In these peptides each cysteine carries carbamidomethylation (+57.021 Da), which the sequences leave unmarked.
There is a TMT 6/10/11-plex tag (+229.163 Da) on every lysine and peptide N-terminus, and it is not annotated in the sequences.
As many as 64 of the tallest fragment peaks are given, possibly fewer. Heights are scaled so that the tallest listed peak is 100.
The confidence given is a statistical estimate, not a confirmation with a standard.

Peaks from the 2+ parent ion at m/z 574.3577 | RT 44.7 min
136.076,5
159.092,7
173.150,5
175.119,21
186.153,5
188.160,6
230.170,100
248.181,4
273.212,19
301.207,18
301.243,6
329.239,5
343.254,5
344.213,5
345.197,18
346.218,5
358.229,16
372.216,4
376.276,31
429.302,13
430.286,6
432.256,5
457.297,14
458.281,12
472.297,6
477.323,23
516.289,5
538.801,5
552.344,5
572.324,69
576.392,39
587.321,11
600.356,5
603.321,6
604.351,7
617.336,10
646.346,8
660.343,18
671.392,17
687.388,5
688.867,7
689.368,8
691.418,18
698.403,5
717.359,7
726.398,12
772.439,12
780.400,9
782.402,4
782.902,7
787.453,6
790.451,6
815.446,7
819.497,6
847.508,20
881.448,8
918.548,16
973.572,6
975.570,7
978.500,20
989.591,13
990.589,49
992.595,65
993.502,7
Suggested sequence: AGVDVTK
Conf.: 99%
Modifications: only the fixed ones
Chemical formula: C45[13C]8H92N10[15N]2O15
Calculated monoisotopic mass: 1146.7014 Da
Mass error: -0.5 ppm
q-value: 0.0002
From protein: Succinate dehydrogenase [ubiquinone] flavoprotein subunit, mitochondrial (Sdha, Q8K2B3)
Position in protein: 391-397
Taxon: Mus musculus
Neutral mass: 1146.701 Da
Interpreted peaks:
230.170 tag ion
273.212 a1
301.207 b1
358.229 b2
376.276 y1
429.302 a3
457.297 b3
477.323 y2
572.324 b4
576.392 y3
671.392 b5
691.418 y4
772.439 b6
847.508 y6

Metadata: The sample derives from Mus musculus. Conditions of this sample: material: jejunal tissue. Digestion enzyme: trypsin. Spectra were recorded on Orbitrap Fusion Lumos using HCD fragmentation.